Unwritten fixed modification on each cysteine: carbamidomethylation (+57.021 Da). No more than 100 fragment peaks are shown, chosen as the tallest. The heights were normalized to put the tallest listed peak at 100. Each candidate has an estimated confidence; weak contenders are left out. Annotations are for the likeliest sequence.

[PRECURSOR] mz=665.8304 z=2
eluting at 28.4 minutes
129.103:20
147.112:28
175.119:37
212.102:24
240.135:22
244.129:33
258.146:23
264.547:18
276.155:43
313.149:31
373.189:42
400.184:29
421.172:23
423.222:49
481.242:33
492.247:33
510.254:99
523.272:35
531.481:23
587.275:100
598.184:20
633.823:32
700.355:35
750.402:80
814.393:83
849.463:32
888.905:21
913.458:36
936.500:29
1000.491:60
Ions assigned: 175.119 (y1 +R), 587.275 (y5), 700.355 (y6 +I), 814.393 (y7 +N), 913.458 (y8 +V), 1000.491 (y9 +S), 523.272 (y5-CH4SO), 750.402 (y7-CH4SO), 849.463 (y8-CH4SO), 936.500 (y9-CH4SO), 492.247 (y9-NH3(2+)), 212.102 (b3-H2O), 313.149 (b4-H2O), 400.184 (b5-H2O)
Suggested sequence: AGTTSVNIGM(+15.99)AHR, 99%
Modified residues: oxidation on M10
Matched intensity: 55%
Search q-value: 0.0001
Protein: 2-oxoglutarate dehydrogenase E1 component (sucA, A0ABM5LXN8)
Position in protein: 237-249
Organism: Bacillus atrophaeus
Observed mass: 1329.646 Da
Stretches of unproven order: A1-T4, G9-H12

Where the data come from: Material from Bacillus atrophaeus ATCC 9372 was analysed. Spore proteins briefly migrated on SDS-PAGE, excised as a single band, trypsin digested, and analysed by LC-MS/MS on a Q Exactive HF. Sample conditions: strain: ATCC 9372; material: spores; extract: SDS-PAGE single band, trypsin digest. Enzymatic digestion was performed using trypsin. The spectra were recorded on Q Exactive HF.